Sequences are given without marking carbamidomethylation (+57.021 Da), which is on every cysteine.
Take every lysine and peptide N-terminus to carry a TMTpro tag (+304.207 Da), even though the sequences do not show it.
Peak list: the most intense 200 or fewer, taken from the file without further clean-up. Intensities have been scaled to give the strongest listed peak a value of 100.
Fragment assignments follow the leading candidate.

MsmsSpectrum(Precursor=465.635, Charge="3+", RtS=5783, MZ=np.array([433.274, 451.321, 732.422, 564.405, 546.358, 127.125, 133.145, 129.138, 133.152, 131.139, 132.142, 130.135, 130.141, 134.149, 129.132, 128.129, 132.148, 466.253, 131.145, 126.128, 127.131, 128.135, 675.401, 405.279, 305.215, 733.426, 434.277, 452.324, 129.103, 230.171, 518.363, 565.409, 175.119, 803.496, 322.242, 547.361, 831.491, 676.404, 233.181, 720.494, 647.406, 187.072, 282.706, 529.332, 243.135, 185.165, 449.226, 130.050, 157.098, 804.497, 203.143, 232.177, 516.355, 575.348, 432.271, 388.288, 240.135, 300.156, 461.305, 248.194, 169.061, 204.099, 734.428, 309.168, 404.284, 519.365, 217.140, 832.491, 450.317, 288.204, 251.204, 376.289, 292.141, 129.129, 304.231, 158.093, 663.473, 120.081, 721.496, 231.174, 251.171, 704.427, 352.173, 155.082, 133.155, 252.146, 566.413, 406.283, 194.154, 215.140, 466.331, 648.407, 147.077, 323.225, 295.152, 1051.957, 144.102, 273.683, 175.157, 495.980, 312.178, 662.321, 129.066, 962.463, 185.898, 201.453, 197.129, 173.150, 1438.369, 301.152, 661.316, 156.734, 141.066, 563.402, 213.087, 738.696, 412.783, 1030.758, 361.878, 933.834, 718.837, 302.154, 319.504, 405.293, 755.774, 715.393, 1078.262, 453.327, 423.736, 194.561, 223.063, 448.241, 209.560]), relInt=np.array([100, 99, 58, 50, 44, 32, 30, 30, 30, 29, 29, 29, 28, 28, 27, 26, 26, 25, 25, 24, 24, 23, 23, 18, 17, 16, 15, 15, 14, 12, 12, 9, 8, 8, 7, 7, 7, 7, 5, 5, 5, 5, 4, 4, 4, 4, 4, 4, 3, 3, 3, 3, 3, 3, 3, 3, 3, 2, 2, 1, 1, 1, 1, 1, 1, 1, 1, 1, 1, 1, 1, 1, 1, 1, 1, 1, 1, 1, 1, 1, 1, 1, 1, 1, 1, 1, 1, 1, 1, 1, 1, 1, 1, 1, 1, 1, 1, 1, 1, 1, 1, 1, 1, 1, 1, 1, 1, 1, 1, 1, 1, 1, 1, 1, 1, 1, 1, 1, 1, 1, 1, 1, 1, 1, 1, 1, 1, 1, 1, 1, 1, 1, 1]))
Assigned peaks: 126.13: reporter, 127.13: reporter, 127.13: reporter, 128.13: reporter, 128.14: reporter, 129.10: int. GV-CO, 129.13: reporter, 129.13: reporter, 129.14: reporter, 130.14: reporter, 130.14: reporter, 131.14: reporter, 131.15: reporter, 132.14: reporter, 132.15: reporter, 133.15: reporter, 133.15: reporter, 133.16: reporter, 134.15: reporter, 157.10: int. GV, 169.06: int. EG-H2O, 187.07: int. EG, 215.14: int. LE-CO, 243.14: int. LE, 282.71: y2++, 300.16: int. LEG, 305.22: whole tag, 405.28: a1+, 406.28: a1+ 13C, 433.27: b1+, 434.28: b1+ 13C, 451.32: y1+, 452.32: y1+ 13C, 453.33: y1+ 13C2, 518.36: a2+, 519.37: a2+ 13C, 529.33: b2-NH3+, 546.36: b2+, 547.36: b2+ 13C, 564.41: y2+, 565.41: y2+ 13C, 566.41: y2+ 13C2, 647.41: a3+, 648.41: a3+ 13C, 663.47: y3+, 675.40: b3+, 676.40: b3+ 13C, 704.43: a4+, 715.39: b4-NH3+, 720.49: y4+, 721.50: y4+ 13C, 732.42: b4+, 733.43: b4+ 13C, 734.43: b4+ 13C2, 803.50: a5+, 804.50: a5+ 13C, 831.49: b5+, 832.49: b5+ 13C
Matches:
1) QLEGVLK 0.98
Explained intensity: 88%
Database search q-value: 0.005
Precursor neutral mass: 1393.883 Da

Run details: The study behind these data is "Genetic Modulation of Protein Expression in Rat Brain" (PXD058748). Taxon: Rattus norvegicus. Conditions of this sample: material: whole brain. enzyme=trypsin. Spectra from Orbitrap Fusion, fragmentation method HCD.